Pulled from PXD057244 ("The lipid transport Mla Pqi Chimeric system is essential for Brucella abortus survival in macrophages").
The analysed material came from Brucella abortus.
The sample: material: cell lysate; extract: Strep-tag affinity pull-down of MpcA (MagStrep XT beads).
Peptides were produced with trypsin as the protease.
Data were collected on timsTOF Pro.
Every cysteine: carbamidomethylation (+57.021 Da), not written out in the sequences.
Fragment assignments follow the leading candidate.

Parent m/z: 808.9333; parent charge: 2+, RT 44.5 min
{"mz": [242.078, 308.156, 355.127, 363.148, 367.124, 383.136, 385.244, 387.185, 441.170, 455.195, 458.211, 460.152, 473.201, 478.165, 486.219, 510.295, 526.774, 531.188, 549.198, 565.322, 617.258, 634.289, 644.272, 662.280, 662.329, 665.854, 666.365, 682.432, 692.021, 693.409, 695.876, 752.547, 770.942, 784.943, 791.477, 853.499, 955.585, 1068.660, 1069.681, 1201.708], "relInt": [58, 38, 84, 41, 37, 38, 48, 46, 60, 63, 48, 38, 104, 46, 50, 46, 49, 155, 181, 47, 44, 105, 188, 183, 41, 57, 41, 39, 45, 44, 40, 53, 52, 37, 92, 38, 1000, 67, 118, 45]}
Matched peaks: 955.585 = y9; 1068.660 = y10; 549.198 = b6; 662.280 = b7; 531.188 = b6-H2O; 644.272 = b7-H2O; 634.289 = a7; 385.244 = int ALVT; 510.295 = int PLDAL
Peptide call: ADSGSMIPLDALVTVK
Estimated confidence: about even
Precursor neutral mass: 1615.852 Da